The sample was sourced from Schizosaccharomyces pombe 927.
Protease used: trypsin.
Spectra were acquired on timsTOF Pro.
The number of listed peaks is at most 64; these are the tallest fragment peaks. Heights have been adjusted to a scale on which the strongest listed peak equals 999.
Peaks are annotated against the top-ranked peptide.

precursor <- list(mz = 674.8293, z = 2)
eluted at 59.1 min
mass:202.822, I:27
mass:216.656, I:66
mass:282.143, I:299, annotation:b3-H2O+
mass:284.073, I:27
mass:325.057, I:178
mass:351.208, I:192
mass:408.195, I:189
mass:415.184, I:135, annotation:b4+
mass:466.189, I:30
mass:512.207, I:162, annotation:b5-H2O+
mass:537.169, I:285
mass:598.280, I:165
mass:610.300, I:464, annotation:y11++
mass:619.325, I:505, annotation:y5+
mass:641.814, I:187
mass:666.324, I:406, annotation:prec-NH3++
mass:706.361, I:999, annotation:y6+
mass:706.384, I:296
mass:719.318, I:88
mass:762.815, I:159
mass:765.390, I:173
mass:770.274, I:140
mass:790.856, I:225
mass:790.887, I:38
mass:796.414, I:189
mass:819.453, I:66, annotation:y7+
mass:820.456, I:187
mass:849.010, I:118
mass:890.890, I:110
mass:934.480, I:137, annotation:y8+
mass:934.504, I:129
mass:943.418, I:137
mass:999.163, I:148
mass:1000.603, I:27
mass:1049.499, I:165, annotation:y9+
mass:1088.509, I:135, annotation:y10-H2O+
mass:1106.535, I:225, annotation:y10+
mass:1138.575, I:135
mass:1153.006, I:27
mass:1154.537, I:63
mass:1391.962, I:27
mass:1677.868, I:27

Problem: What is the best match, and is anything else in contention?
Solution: EIGDDLSEETIK - confident, 99%

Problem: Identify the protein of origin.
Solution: Probable citrate synthase, mitochondrial (cit1, Q10306), residues 337 to 348.

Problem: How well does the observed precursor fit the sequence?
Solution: Calculation gives m/z 674.8276, hence an error of +2.6 ppm.

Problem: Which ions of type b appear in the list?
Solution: b4.